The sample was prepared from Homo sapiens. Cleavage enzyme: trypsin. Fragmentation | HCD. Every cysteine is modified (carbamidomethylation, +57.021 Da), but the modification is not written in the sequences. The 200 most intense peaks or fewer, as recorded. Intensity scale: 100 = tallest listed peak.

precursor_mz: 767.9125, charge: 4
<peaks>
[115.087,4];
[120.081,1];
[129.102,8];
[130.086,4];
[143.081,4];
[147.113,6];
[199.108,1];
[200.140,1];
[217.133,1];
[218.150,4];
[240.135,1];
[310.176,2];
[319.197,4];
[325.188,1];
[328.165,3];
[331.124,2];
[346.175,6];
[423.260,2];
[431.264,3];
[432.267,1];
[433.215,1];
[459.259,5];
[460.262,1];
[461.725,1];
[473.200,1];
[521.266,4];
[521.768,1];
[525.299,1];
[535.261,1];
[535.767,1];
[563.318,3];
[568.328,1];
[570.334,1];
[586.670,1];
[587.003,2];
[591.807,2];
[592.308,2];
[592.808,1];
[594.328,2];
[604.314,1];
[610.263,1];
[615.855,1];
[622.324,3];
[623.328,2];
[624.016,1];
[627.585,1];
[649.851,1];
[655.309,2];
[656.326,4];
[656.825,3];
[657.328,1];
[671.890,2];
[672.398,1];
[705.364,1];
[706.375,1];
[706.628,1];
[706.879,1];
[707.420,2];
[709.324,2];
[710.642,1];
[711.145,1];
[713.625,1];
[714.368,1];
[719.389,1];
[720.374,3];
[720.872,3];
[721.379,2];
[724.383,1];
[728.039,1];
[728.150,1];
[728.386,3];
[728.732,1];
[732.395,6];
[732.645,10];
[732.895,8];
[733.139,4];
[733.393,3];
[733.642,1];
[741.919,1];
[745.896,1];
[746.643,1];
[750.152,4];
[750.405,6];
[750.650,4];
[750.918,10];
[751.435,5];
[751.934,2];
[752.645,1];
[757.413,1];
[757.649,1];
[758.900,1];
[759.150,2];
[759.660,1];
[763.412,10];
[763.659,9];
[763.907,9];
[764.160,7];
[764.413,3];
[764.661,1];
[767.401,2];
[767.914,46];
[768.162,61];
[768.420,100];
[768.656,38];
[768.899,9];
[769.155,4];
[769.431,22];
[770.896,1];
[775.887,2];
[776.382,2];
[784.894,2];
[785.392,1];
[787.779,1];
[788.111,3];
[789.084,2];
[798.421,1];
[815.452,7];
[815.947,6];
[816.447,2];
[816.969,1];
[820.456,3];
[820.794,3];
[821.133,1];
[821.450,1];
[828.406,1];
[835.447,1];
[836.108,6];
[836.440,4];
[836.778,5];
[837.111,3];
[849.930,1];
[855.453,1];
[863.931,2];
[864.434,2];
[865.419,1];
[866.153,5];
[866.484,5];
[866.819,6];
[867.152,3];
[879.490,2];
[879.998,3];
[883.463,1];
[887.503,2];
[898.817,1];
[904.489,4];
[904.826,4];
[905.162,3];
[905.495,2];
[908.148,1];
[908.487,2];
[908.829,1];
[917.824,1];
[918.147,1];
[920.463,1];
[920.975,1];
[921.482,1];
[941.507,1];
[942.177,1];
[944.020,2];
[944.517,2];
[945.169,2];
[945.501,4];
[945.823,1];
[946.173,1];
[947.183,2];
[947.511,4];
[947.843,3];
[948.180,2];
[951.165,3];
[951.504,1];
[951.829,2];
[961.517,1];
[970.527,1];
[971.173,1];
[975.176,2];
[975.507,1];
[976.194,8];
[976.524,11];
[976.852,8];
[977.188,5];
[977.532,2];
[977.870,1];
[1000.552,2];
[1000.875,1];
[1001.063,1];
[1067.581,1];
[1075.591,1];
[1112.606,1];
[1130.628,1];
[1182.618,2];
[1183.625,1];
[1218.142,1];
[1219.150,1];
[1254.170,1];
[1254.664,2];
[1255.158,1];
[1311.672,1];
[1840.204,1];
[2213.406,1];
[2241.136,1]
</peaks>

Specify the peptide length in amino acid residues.
The peptide has 28 residues.

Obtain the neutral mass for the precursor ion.
Subtract 1.00728 from the m/z and multiply the result by 4: 3067.621 Da.

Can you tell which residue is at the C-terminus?
It is lysine (K).

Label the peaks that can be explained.
147.113 y1 +K, 218.150 y2 +A, 319.197 y3 +T, 563.318 y5 +PF, 887.503 y8 +PLN, 1130.628 y10 +SR, 671.890 y12²⁺ +IV, 707.420 y13²⁺ +A, 750.918 y14²⁺ +S, 815.452 y15²⁺ +E, 879.490 y16²⁺ +K, 586.670 y16³⁺, 944.020 y17²⁺ +E, 1000.552 y18²⁺ +L, 820.456 y22³⁺, 866.153 y23³⁺ +H, 904.489 y24³⁺ +D, 947.183 y25³⁺ +Q, 976.194 y26³⁺ +S, 732.395 y26⁴⁺, 750.152 y27⁴⁺ +A, 143.081 b2 +AA, 473.200 b5 +SQD, 610.263 b6 +H, 709.324 b7 +V, 865.419 b8 +R, 433.215 b8²⁺, 461.725 b9²⁺ +G, 535.261 b10²⁺ +F, 1182.618 b11 +L, 591.807 b11²⁺, 656.326 b12²⁺ +E, 720.374 b13²⁺ +K, 784.894 b14²⁺ +E, 828.406 b15²⁺ +S, 863.931 b16²⁺ +A, 920.463 b17²⁺ +I, 728.039 b20³⁺ +VSR, 836.108 b23³⁺ +PLN, 951.165 b26³⁺ +PFT, 129.102 y1-H2O, 130.086 y1-NH3, 200.140 y2-H2O, 1112.606 y10-H2O, 741.919 y14-H2O²⁺, 775.887 b14-H2O²⁺, 776.382 b14-NH3²⁺, 115.087 a2, 763.412 prec-H2O⁴⁺, 763.659 prec-NH3⁴⁺, 767.914 prec⁴⁺, 325.188 int(PLN), 328.165 int(PFT-H2O), 331.124 int(SQD), 346.175 int(PFT), 120.081 imm(F), 535.767 b10²⁺ 13C, 592.308 b11²⁺ 13C, 592.808 b11²⁺ 13C2, 656.825 b12²⁺ 13C, 657.328 b12²⁺ 13C2, 672.398 y12²⁺ 13C, 720.872 b13²⁺ 13C, 721.379 b13²⁺ 13C2, 732.645 y26⁴⁺ 13C, 732.895 y26⁴⁺ 13C2, 733.139 y26⁴⁺ 13C3, 750.405 y27⁴⁺ 13C, 750.650 y27⁴⁺ 13C2, 763.907 prec-NH3⁴⁺ 13C, 764.160 prec-NH3⁴⁺ 13C2, 764.413 prec-NH3⁴⁺ 13C3, 768.162 prec⁴⁺ 13C, 768.420 prec⁴⁺ 13C2, 785.392 b14²⁺ 13C, 815.947 y15²⁺ 13C, 816.447 y15²⁺ 13C2, 820.794 y22³⁺ 13C, 821.133 y22³⁺ 13C2, 836.440 b23³⁺ 13C, 836.778 b23³⁺ 13C2, 837.111 b23³⁺ 13C3, 864.434 b16²⁺ 13C, 866.484 y23³⁺ 13C, 866.819 y23³⁺ 13C2, 867.152 y23³⁺ 13C3, 879.998 y16²⁺ 13C, 904.826 y24³⁺ 13C, 905.162 y24³⁺ 13C2, 905.495 y24³⁺ 13C3, 944.517 y17²⁺ 13C, 947.511 y25³⁺ 13C, 947.843 y25³⁺ 13C2, 948.180 y25³⁺ 13C3, 951.504 b26³⁺ 13C, 976.524 y26³⁺ 13C, 976.852 y26³⁺ 13C2, 977.188 y26³⁺ 13C3, 1183.625 b11 13C

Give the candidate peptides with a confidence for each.
AASQDHVRGFLEKESAIVSRPLNPFTAK
Est. probability: 99%
Close rivals: nothing close